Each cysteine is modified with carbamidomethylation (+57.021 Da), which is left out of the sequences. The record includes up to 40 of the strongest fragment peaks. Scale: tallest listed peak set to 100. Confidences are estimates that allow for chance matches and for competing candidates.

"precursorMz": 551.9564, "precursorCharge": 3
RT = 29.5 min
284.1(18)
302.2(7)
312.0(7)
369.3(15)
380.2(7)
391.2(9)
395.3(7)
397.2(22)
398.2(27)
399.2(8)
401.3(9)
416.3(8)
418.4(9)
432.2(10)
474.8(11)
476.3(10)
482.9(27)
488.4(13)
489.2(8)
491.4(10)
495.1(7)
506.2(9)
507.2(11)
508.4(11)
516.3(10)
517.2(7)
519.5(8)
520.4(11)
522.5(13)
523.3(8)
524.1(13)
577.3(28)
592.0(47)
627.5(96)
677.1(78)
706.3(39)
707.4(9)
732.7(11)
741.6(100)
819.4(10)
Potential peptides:
  ATEVANSSLASTHPIR, 0.99
Modified residues: none
Chemical formula: C69H116N22O25
Monoisotopic mass: 1652.8482 Da
Error: -0.5 ppm
Matched intensity: 52%
Cleavages seen: 7 of 15
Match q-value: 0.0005
Observed mass: 1652.847 Da
Residues whose order the peaks leave open: A1-T2, N6-S7, S8-L9, A10-S11, T12-R16
Peaks accounted for: b3-H2O 284.1, b3 302.2, y7²⁺ 391.2, b4 401.3, y9²⁺ 491.4, b11²⁺ 516.3, y4 or y15-H2O³⁺ 522.5, y11²⁺ 592.0, y12²⁺ 627.5, y13²⁺ 677.1, y14²⁺ 741.6

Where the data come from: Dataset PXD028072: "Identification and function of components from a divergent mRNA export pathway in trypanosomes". In terms of species, the sample is from Trypanosoma cruzi Dm28c. The study looks for protein interactors of the mRNA export factors TcSub2 and TceIF4AIII in Trypanosoma cruzi, to find new parts of the trypanosome mRNA maturation and export machinery. Each bait purification is paired with a wild-type control purification. Experimental condition: strain: Dm28c; genotype: wild type. The peptides come from proteins digested with trypsin. Analysis was carried out on LTQ Orbitrap XL ETD. Fragments were measured at unit resolution, so match them within 0.5 m/z.